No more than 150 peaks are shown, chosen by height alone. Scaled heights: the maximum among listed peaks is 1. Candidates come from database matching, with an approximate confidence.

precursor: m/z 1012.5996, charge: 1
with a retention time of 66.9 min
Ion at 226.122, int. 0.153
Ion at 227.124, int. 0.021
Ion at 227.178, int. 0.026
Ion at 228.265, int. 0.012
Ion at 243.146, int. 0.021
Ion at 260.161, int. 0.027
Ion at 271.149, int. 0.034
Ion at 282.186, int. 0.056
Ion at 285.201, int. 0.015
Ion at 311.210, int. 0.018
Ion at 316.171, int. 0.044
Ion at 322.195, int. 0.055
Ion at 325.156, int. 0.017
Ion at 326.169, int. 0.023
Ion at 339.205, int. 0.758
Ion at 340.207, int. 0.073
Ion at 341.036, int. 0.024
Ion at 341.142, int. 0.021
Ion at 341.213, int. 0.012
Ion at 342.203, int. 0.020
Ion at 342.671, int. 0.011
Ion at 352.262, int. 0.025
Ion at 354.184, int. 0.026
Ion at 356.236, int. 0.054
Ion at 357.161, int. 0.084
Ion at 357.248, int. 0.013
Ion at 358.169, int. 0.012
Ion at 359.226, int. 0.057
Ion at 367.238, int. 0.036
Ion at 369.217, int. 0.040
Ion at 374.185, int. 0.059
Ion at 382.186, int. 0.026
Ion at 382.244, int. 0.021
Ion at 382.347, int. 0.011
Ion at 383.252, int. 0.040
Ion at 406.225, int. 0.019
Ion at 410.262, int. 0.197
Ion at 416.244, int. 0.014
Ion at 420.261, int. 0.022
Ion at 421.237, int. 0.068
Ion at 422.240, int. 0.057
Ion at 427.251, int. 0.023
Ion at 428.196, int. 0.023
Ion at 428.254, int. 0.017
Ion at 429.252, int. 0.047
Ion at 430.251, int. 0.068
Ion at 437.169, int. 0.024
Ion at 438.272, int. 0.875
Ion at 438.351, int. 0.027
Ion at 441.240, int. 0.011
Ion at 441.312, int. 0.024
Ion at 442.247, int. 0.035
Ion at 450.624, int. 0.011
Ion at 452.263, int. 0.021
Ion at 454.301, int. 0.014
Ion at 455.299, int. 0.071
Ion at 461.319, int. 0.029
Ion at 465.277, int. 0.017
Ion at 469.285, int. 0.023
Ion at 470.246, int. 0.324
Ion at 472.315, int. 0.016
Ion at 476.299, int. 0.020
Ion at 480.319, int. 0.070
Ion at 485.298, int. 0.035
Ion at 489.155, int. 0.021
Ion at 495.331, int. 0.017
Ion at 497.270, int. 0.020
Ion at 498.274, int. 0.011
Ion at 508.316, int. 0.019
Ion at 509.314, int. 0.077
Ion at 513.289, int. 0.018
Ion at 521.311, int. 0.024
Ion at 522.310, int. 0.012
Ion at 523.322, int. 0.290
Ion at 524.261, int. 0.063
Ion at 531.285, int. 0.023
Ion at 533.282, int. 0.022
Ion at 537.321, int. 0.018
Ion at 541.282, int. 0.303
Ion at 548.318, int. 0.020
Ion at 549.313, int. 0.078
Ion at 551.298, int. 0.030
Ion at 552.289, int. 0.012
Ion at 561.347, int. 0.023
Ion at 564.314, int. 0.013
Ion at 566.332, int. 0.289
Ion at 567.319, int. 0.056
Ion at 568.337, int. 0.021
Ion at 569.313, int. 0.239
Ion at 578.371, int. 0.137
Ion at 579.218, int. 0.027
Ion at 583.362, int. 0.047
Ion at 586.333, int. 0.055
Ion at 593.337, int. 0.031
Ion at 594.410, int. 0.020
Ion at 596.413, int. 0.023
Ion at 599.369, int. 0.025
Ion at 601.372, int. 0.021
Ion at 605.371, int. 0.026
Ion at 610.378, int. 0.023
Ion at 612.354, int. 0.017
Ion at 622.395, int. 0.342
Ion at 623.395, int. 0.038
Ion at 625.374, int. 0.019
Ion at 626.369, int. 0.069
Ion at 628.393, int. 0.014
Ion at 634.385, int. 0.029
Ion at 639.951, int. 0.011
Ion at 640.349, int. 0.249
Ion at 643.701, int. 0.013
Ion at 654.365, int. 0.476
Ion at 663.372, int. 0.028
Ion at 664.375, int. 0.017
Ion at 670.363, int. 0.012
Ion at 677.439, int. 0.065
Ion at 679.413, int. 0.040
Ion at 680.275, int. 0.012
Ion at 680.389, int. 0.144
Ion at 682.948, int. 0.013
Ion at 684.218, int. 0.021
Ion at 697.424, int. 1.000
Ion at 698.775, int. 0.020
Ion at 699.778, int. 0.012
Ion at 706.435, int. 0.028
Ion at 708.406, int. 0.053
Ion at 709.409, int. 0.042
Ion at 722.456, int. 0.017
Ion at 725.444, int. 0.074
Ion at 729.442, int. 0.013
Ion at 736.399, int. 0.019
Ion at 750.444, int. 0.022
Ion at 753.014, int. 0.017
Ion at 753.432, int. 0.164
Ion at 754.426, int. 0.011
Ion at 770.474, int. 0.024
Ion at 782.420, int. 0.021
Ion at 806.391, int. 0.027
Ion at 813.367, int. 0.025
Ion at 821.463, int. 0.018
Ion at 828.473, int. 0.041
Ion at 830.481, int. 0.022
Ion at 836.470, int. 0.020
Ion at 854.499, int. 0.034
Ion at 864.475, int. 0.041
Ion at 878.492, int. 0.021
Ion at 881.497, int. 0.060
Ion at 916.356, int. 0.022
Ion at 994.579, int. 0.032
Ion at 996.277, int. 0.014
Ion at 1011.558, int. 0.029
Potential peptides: {"ALMPQLVQL": "secure, 99%"}
PTMs: none; Molecular formula: C46H81N11O12S; Explained intensity: 52%; Backbone bonds with an ion: 6 of 8; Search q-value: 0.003; Protein match: Probable E3 ubiquitin-protein ligase HECTD4 (HECTD4, Q9Y4D8); Taxon: Homo sapiens; Neutral mass: 1011.592 Da; Order not fixed by the main ion series: A1-L2, P4-Q5
Annotation: 260.16 y2; 359.23 y3; 472.32 y4; 697.42 y6; 828.47 y7; 316.17 b3; 541.28 b5; 654.37 b6; 753.43 b7; 881.50 b8; 341.21 y3-H2O; 454.30 y4-H2O; 680.39 y6-NH3; 524.26 b5-NH3; 736.40 b7-NH3; 864.48 b8-NH3; 513.29 a5; 626.37 a6; 725.44 a7; 994.58 precursor-H2O; 339.21 int. PQL; 357.16 int. MPQ; 438.27 int. PQLV; 469.29 int. QLVQ; 470.25 int. LMPQ; 566.33 int. PQLVQ; 340.21 int. PQL M+1; 358.17 int. MPQ M+1; 754.43 b7 M+1

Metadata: Organism(s): Homo sapiens. Sample details: material: pancreatic islets; clinical group: non-diabetic donor; treatment: none (untreated); extract: HLA class I-bound peptides (W6/32 immunoprecipitation). No protease was used to prepare these peptides. Which instrument? timsTOF SCP.